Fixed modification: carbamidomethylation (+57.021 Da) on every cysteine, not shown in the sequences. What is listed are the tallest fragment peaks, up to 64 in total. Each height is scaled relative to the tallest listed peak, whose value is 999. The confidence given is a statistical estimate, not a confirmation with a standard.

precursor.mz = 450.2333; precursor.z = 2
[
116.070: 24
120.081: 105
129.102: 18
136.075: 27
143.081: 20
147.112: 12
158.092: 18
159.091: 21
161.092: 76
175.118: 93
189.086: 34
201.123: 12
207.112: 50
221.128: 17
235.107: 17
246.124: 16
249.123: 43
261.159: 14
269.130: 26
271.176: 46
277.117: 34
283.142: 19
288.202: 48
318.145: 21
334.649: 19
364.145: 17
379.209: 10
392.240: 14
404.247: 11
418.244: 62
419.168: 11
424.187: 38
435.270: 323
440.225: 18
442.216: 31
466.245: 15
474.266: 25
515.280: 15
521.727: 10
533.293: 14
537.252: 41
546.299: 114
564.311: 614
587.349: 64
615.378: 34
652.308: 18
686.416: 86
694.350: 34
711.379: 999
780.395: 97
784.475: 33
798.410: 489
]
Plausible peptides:
1. TSFEFLR: very high
Modifications: none
Calculated mass: 898.4549 Da
Precursor mass error: -3.1 ppm
Backbone bonds with an ion: 6 of 6
Fragment matches: y1+ = 175.118; y2+ = 288.202; y3+ = 435.270; y4+ = 564.311; y5+ = 711.379; y6+ = 798.410; b2+ = 189.086; y1-NH3+ = 158.092; y2-NH3+ = 271.176; y3-NH3+ = 418.244; y4-H2O+ = 546.299; y5-NH3+ = 694.350; y6-H2O+ = 780.395; b3-H2O+ = 318.145; a2+ = 161.092; internal-SF-CO = 207.112; internal-SF = 235.107; internal-FE-CO = 249.123; internal-FL = 261.159; internal-FE = 277.117; internal-FEF = 424.187; imm. F = 120.081

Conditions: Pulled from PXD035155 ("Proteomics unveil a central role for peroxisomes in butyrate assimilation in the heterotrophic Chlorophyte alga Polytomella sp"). This one is from Polytomella sp. SAG 198.80. Sample conditions: strain: SAG 198.80; material: cells; medium: HBP medium with butyrate (1 gC/L); time: exponential growth phase. enzyme=trypsin. Spectrometer: Q Exactive HF.